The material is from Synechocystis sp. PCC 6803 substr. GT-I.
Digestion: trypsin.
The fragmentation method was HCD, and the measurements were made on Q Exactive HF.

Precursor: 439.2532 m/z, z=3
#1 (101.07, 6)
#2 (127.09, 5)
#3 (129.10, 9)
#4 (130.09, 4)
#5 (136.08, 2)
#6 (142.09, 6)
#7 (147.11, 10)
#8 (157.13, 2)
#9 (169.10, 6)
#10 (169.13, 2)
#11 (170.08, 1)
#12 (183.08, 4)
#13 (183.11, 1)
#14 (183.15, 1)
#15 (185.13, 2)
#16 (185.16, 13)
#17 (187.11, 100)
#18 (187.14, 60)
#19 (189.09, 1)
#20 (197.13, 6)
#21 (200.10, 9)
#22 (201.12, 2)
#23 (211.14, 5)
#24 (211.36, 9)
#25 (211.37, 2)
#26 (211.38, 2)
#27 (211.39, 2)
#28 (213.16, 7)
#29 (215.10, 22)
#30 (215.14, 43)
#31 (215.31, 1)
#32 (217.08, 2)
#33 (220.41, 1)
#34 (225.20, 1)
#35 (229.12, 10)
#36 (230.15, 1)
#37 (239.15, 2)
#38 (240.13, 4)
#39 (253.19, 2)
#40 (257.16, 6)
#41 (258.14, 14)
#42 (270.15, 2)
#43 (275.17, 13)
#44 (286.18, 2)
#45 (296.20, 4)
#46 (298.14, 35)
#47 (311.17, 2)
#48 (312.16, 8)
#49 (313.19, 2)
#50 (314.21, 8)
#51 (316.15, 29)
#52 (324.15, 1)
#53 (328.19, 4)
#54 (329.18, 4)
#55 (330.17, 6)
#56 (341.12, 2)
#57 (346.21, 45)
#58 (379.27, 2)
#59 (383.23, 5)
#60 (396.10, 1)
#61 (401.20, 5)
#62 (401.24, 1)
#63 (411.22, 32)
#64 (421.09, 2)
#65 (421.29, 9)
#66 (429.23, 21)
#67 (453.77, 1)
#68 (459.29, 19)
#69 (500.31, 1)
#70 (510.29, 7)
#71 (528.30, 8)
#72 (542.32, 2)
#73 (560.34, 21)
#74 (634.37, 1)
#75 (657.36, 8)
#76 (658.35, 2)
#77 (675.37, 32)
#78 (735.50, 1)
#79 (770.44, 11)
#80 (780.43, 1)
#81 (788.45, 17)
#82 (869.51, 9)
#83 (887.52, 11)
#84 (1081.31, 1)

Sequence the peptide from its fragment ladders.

Precursor: m/z 439.2532; charge: 3+; neutral mass: 1314.738 Da.

y series from the C-terminal end, starting value H2O + H+ (19.018):
y1 147.11: +128.09 = K
y2 275.17: +128.06 = Q
y3 346.21: +71.04 = A
y4 459.29: +113.08 = L/I
y5 560.34: +101.05 = T
y6 675.37: +115.03 = D
y7 788.45: +113.08 = L/I
y8 887.52: +99.07 = V
Mass difference, last y ion to MH+: 428.23 = an unassigned stretch

b series from the N-terminal end, starting value H+ (1.007):
b2 215.10: +214.09 = possibly D + V (order not shown)
b3 316.15: +101.05 = T
b4 429.23: +113.08 = L/I
b5 528.30: +99.07 = V

Together the steps give {214.09}TLVLDTLAQK, with each open stretch written as its mass. Mass does not tell L from I, so L stands for either.

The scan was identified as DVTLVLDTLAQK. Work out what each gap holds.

214.09 Da is DV, whose residues add up to 214.095.
Total: 1314.739 Da calculated, 1314.738 Da from the precursor.

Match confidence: 0.99
Identified fragments: y1 +K 147.11; y2 +Q 275.17; y3 +A 346.21; y4 +L 459.29; y4++ 230.15; y5 +T 560.34; y6 +D 675.37; y7 +L 788.45; y8 +V 887.52; b2 +DV 215.10; b3 +T 316.15; b4 +L 429.23; b5 +V 528.30; y1-H2O 129.10; y1-NH3 130.09; y2-H2O 257.16; y2-NH3 258.14; y3-NH3 329.18; y6-H2O 657.36; y7-H2O 770.44; y8-H2O 869.51; b3-H2O 298.14; b4-H2O 411.22; b5-H2O 510.29; a2 187.11; a4 401.24; a5 500.31; int. LA-CO 157.13; int. VT-H2O 183.11; int. LA 185.13; int. LV-CO 185.16; int. TL-CO 187.14; int. DT-CO 189.09; int. TL-H2O 197.13; int. AQ 200.10; int. VT 201.12; int. LV 213.16; int. TL 215.14; int. DT 217.08; int. LD 229.12; int. TLA 286.18; int. VTL-H2O 296.20; int. LDT-H2O 312.16; int. LAQ 313.19; int. VTL 314.21; int. VLD 328.19; int. LDT 330.17; int. DTLA 401.20; Imm-Q 101.07